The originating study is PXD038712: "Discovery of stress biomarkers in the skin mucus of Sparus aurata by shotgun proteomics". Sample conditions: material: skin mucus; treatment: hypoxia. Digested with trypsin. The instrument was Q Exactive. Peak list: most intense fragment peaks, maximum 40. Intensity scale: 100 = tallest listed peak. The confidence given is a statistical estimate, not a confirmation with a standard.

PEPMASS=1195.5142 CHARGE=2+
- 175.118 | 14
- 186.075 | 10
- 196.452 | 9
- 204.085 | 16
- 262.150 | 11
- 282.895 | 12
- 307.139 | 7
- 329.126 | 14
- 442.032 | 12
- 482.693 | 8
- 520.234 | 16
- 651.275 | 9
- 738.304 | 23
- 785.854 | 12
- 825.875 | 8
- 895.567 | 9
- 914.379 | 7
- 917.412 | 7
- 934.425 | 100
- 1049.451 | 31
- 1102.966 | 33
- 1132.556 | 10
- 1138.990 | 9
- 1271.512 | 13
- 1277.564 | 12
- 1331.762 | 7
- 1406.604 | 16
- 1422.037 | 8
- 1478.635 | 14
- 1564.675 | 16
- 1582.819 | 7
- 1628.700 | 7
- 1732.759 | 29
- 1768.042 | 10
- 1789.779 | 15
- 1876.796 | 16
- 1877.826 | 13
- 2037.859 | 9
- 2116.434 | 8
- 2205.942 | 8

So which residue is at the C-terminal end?
R (arginine).

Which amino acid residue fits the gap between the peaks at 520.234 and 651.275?
The observed gap, 131.041, agrees with the residue mass of methionine (M), 131.040.

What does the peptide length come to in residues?
23 residues in total.

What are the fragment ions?
175.118 = y1, 262.150 = y2, 520.234 = y4, 651.275 = y5, 738.304 = y6, 934.425 = y8, 1049.451 = y9, 1277.564 = y11, 1406.604 = y12, 1564.675 = y14, 1732.759 = y16, 1789.779 = y17, 1876.796 = y18, 1102.966 = y21 2+, 329.126 = internal PAC(cam)

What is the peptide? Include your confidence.
- NAPAC(cam)SGPASAEEVDPVSMEESR (prob. 99%)

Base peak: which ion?
The annotation at m/z 934.425 is y8, which stands for the last 8 residues (PVSMEESR), charge 1+.

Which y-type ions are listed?
y1, y2, y4, y5, y6, y8, y9, y11, y12, y14, y16, y17, y18 and y21.

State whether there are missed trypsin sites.
No, none.